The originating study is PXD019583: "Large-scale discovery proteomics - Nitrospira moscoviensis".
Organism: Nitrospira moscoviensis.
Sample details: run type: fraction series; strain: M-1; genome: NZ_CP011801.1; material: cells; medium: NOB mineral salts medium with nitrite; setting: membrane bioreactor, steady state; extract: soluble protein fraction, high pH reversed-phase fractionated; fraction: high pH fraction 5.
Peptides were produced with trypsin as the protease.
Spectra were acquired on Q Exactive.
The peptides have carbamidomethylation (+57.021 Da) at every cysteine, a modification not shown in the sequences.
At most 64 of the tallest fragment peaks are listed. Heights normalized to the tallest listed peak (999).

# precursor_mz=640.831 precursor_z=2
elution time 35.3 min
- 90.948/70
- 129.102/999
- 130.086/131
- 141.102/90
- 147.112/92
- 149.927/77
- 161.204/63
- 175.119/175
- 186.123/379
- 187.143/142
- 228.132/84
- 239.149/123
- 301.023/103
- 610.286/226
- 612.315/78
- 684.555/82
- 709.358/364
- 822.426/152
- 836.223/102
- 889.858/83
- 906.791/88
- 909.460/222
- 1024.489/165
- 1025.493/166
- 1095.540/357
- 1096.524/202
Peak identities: 175.119 y1 +R, 610.286 y5, 709.358 y6 +V, 822.426 y7 +I, 909.460 y8 +S, 1024.489 y9 +D, 1095.540 y10 +A, 612.315 y11++ +K, 186.123 b2 +GK, 239.149 b3-H2O, 1025.493 y9 isotope
Rank 1: GKADSIVSSFNR 99%
Elemental formula: C54H89N17O19
Intensity explained: 50%
Cleavages seen: 8 of 11
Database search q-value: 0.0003
Precursor neutral mass: 1279.647 Da